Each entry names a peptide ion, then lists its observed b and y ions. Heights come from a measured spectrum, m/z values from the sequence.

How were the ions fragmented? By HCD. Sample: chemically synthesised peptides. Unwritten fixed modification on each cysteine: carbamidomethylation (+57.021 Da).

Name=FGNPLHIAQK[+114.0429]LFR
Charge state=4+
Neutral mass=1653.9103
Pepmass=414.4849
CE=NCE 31
322.187(100) <y2>
435.271(86) <y3>
175.119(37) <y1>
563.828(34) <y8 2+>
205.097(32) <b2>
668.896(31) <y10 2+>
876.505(29) <y6>
677.409(26) <y4>
319.140(19) <b3>
989.589(15) <y7>
805.468(12) <y5>
850.457(11) <b8>
446.266(8) <y10 3+>
333.672(7) <b6 2+>
390.214(5) <b7 2+>
725.917(5) <y11 2+>
779.420(5) <b7>
//

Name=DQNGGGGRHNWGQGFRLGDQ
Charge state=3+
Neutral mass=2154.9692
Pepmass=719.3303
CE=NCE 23
956.949(100) <y18 2+>
244.093(56) <b2>
899.928(56) <y17 2+>
147.076(33) <y1>
497.216(22) <b10 2+>
590.256(22) <b11 2+>
871.417(22) <y16 2+>
977.480(22) <y9>
682.796(11) <b13 2+>
792.400(11) <y7>
1005.457(11) <b19 2+>
//

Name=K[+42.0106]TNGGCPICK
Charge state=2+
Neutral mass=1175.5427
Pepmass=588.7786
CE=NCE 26
905.397(100) <y8>
272.160(45) <b2>
517.280(44) <y4>
791.354(37) <y7>
1006.444(36) <y9>
307.143(34) <y2>
147.113(13) <y1>
734.332(13) <y6>
386.203(11) <b3>
660.277(9) <b6>
870.414(7) <b8>
443.225(6) <b4>
677.311(6) <y5>
500.246(5) <b5>
1030.444(3) <b9>
420.228(2) <y3>
//

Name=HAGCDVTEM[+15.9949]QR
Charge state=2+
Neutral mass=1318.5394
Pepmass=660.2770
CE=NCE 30
209.103(100) <b2>
1111.451(72) <y9>
1182.488(33) <y10>
541.182(14) <b5>
779.372(14) <y6>
680.303(12) <y5>
894.399(9) <y7>
640.251(8) <b6>
870.341(7) <b8>
1054.429(7) <y8>
175.119(6) <y1>
450.213(6) <y3>
266.125(5) <b3>
426.155(4) <b4>
579.255(4) <y4>
591.748(3) <y10 2+>
741.298(3) <b7>
303.178(2) <y2>
1017.376(1) <b9>
//

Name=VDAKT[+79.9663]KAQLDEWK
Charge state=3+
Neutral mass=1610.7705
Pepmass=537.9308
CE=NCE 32
333.192(100) <y2>
215.103(67) <b2>
690.346(60) <y5>
147.113(52) <y1>
756.858(48) <y12 2+>
699.345(43) <y11 2+>
889.441(42) <y7>
577.262(38) <y4>
818.404(29) <y6>
462.235(28) <y3>
1017.536(26) <y8>
509.272(16) <y8 2+>
414.235(12) <b4>
575.779(8) <b10 2+>
286.140(7) <b3>
663.826(7) <y10 2+>
445.224(4) <y7 2+>
518.265(4) <b9 2+>
640.300(4) <b11 2+>
//

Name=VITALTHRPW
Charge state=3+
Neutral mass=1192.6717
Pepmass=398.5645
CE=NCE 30
696.358(100) <y5>
595.310(68) <y4>
491.267(65) <y8 2+>
809.442(49) <y6>
405.224(46) <y6 2+>
348.682(42) <y5 2+>
302.150(28) <y2>
440.743(28) <y7 2+>
298.159(27) <y4 2+>
458.251(27) <y3>
880.479(24) <y7>
213.160(16) <b2>
547.809(11) <y9 2+>
981.526(8) <y8>
205.097(5) <y1>
//

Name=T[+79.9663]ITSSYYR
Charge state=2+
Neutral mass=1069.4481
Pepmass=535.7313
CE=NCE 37
588.278(100) <y4>
776.357(40) <y6>
675.310(36) <y5>
501.246(32) <y3>
175.119(30) <y1>
338.182(17) <y2>
889.441(3) <y7>
//

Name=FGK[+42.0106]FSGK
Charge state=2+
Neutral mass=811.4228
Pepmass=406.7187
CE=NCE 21
665.362(100) <y6>
608.340(36) <y5>
438.235(31) <y4>
375.203(26) <b3>
205.097(17) <b2>
291.166(12) <y3>
304.674(10) <y5 2+>
204.134(7) <y2>
147.113(3) <y1>
333.184(3) <y6 2+>
522.271(3) <b4>
//

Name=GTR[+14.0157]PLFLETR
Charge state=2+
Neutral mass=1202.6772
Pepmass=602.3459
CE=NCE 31
276.167(100) <y2>
175.119(20) <y1>
928.525(20) <b8>
875.499(19) <y7>
329.193(14) <b3>
515.290(13) <b9 2+>
799.482(5) <b7>
665.362(4) <y5>
686.398(4) <b6>
438.253(3) <y7 2+>
518.293(3) <y4>
159.076(2) <b2>
405.209(2) <y3>
778.446(1) <y6>
//

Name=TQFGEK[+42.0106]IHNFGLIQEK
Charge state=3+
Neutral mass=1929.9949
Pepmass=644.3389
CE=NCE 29
851.452(100) <y14 2+>
230.114(74) <b2>
777.917(41) <y13 2+>
1085.574(18) <y9>
684.885(15) <y11 2+>
948.515(13) <y8>
404.214(12) <y3>
147.113(9) <y1>
276.155(9) <y2>
687.404(9) <y6>
517.298(8) <y4>
834.472(8) <y7>
543.291(7) <y9 2+>
749.407(7) <y12 2+>
377.182(6) <b3>
915.481(6) <y15 2+>
1198.658(5) <y10>
599.833(4) <y10 2+>
630.382(2) <y5>
//